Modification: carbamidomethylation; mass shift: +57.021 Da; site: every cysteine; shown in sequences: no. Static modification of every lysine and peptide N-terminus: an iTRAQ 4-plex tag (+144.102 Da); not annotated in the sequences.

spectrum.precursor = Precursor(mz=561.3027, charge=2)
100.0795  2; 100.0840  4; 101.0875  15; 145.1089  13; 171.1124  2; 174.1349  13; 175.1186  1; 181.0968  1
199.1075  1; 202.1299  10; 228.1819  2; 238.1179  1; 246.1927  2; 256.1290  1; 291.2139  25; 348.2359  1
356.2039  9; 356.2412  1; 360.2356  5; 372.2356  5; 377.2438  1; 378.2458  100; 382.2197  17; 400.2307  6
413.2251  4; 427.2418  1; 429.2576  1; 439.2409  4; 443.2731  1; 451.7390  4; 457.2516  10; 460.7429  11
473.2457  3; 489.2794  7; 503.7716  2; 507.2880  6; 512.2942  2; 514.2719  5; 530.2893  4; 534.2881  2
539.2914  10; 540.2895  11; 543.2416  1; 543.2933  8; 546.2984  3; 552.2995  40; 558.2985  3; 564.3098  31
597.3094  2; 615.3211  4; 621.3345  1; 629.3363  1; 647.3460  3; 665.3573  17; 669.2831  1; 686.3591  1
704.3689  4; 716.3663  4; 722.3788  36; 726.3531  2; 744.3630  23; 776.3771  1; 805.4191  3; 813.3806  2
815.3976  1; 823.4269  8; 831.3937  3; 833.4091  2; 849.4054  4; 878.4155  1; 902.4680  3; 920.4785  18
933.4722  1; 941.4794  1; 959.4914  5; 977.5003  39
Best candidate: GPTGTGESK
Confidence: 99%
Modified residues: only the fixed ones
Chemical formula: C41[13C]6H80N12[15N]2O17
Error: -5.3 ppm
Backbone bonds with an ion: 8 of 8
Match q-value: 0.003
Organism: Homo sapiens
Peptide ends: one end was not made by the enzyme
Identified fragments: whole tag (145.1089), int PT-CO (171.1124), a1 (174.1349), int PT-H2O (181.0968), int PT (199.1075), b1 (202.1299), int PTG-H2O (238.1179), int PTG (256.1290), y1 (291.2139), y2-H2O (360.2356), a3 (372.2356), y2 (378.2458), b3-H2O (382.2197), b3 (400.2307), a4 (429.2576), b4-H2O (439.2409), y8-H2O^2 (451.7390), b4 (457.2516), y8^2 (460.7429), y3-H2O (489.2794), y3 (507.2880), b5-H2O (540.2895), int PTGTGE (543.2416), y4-H2O (546.2984), precursor-H2O^2 (552.2995), b5 (558.2985), y4 (564.3098), b6-H2O (597.3094), b6 (615.3211), y5-H2O (647.3460), y5 (665.3573), y6-H2O (704.3689), a7 (716.3663), y6 (722.3788), b7-H2O (726.3531), b7 (744.3630), y7-H2O (805.4191), b8-H2O (813.3806), y7 (823.4269), b8 (831.3937), y8-H2O (902.4680), y8 (920.4785)

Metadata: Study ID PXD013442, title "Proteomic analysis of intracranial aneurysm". This sample is of Homo sapiens origin. The sample: material: brain vessel tissue; groups in itraq mix: control and three intracranial aneurysm subgroups (pooled). The protease used was trypsin. Peptides were fragmented with HCD and the spectra were recorded on LTQ Orbitrap.